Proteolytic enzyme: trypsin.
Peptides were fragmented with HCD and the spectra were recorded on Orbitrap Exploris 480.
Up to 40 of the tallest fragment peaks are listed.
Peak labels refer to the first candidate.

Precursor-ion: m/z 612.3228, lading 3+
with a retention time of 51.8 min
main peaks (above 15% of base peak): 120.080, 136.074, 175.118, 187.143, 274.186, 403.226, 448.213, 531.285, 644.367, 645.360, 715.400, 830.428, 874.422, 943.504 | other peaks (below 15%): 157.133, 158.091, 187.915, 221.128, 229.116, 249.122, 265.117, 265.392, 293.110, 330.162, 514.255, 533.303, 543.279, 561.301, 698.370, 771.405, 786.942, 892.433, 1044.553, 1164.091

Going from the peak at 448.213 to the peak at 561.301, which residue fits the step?
Peak-to-peak difference 113.088; matches leucine or isoleucine (L/I), residue mass 113.084.

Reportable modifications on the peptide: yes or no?
The answer is no.

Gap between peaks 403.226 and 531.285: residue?
Gap 128.059: glutamine (Q), residue mass 128.059.

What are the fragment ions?
175.12	y1
274.19	y2
403.23	y3
531.29	y4
644.37	y5
715.40	y6
830.43	y7
943.50	y8
1044.55	y9
249.12	b2
448.21	b4
561.30	b5
892.43	b8
158.09	y1-NH3
514.26	y4-NH3
698.37	y6-NH3
543.28	b5-H2O
874.42	b8-H2O
221.13	a2
533.30	a5
229.12	internal LD
330.16	internal TLD
120.08	imm(F)

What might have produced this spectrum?
FTQALTETLDAIQEVR, probability 0.99